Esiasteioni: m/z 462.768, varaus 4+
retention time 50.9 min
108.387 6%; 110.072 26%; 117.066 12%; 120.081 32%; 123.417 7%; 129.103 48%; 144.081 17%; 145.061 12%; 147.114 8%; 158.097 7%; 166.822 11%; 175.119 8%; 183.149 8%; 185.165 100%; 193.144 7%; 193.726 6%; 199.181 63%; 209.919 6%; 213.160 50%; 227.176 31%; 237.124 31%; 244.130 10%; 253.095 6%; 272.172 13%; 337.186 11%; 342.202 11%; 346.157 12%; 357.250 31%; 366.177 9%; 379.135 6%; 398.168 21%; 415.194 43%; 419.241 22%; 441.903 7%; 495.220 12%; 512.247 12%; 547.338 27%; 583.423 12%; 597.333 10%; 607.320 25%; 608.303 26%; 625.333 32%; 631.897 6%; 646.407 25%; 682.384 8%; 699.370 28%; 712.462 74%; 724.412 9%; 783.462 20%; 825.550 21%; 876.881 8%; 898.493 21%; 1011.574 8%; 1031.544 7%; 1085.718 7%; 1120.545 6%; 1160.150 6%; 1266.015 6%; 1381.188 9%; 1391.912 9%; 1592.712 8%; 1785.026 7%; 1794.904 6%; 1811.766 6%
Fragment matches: 110.072 [Imm-H], 117.066 [a2], 120.081 [Imm-F], 145.061 [b2], 175.119 [y1], 244.130 [b3], 272.172 [y2], 342.202 [internal-ILD], 366.177 [internal-LDH], 398.168 [b5-17], 415.194 [b5], 419.241 [y3], 495.220 [b6-17], 512.247 [b6], 547.338 [y4], 597.333 [a7], 607.320 [b7-18], 608.303 [b7-17], 625.333 [b7], 646.407 [y5], 783.462 [y6], 898.493 [y7], 1011.574 [y8]
Best candidate: SGVNGPLVILDHVKFPR, confident
Chemical formula: C85H138N24O22
Cleavages seen: 13 of 16
Protein: V-type proton ATPase subunit B, brain isoform (ATP6V1B2, P21281)
Position in protein: 51-67
Species: Homo sapiens
Measured neutral mass: 1847.043 Da

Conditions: The sample originates from Homo sapiens. Conditions of this sample: clinical group: histologically normal; time: adult; material: B cells; extract: basic reversed-phase peptide fractionation; method: basic reversed-phase fractionation, LTQ Orbitrap Velos; fraction: 19. The method of fragmentation was HCD.